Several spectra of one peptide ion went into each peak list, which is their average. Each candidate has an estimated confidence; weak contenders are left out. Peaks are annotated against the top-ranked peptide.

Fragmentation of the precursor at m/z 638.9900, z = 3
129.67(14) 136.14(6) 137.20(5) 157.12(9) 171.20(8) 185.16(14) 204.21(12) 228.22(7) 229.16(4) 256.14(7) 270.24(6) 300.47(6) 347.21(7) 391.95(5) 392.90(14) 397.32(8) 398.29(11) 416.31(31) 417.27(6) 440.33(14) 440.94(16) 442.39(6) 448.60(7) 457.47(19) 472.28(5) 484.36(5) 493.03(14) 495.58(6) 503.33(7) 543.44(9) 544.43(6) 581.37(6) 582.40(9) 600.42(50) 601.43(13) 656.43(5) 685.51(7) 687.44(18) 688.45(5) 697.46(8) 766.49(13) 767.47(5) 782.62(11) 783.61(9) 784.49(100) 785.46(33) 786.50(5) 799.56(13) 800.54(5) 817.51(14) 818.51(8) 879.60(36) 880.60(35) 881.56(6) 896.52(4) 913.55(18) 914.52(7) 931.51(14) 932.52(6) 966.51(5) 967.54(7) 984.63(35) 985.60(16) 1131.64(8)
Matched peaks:
204.21 → y2
392.90 → y8 2+
398.29 → y4-H2O
416.31 → y4
417.27 → y4 iso1
442.39 → b4
457.47 → b9 2+ or y9-H2O 2+
493.03 → b10 2+ or y10-H2O 2+
503.33 → y5
582.40 → y6-H2O
600.42 → y6
601.43 → y6 iso1
685.51 → b7
687.44 → y7
688.45 → y7 iso1
766.49 → y8-H2O
784.49 → y8
785.46 → y8 iso1
799.56 → b8
800.54 → b8 iso1
896.52 → b9-NH3
913.55 → b9
931.51 → y9
932.52 → y9 iso1
967.54 → b10-NH3
984.63 → b10
985.60 → b10 iso1
1131.64 → b11
Putative peptide: KLTVGGENNAFPSPSPDGK, 99%
Elemental formula: C83H131N23O29 | Bonds covered: 11 of 18 | Order taken from the database: K1-V4, G5-E7, P16-D17, G18-K19

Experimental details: Species: Zea mays. Fragmentation used: HCD. The fragment scans are low resolution (about ±0.5 m/z).